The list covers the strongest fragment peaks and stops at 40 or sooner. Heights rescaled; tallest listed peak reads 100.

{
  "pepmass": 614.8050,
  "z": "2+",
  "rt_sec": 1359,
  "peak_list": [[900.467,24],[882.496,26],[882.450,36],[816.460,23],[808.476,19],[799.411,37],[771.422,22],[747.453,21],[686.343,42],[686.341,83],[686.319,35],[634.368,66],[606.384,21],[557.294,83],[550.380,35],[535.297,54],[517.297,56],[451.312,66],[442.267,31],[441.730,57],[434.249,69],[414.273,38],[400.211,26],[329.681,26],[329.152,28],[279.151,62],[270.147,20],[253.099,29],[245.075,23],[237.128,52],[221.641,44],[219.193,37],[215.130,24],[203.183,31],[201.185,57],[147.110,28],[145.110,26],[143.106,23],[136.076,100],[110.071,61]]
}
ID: [iTRAQ8plex]-HDELTYF
Match probability: 99%
Competing matches: none
Molecular formula: C50[13C]7H81N12[15N]O17 | Theoretical neutral mass: 1227.6079 Da | Mass error: -10.1 ppm | Intensity explained: 38% | Cleavages seen: 5 of 6 | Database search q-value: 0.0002 | Measured neutral mass: 1227.595 Da | Residues whose order the peaks leave open: Y6-F7
Fragment ions: imm(H) 110.071, imm(Y) 136.076, y(2) 329.152, b(4)++ 400.211, a(1) 414.273, b(5)-H2O++ 441.730, b(1) 442.267, b(2) 557.294, b(3) 686.341, a(4) 771.422, b(4) 799.411, b(5)-H2O 882.450, b(5) 900.467

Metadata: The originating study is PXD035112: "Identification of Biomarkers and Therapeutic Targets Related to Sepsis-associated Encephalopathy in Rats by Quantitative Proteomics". The origin of the sample is Rattus norvegicus. Conditions of this sample: strain: Sprague-Dawley; material: whole brain tissue; time: 24 h after surgery; mixed groups: cecal ligation and puncture sepsis and sham surgery. Digestion was done with trypsin. Instrument = TripleTOF 5600.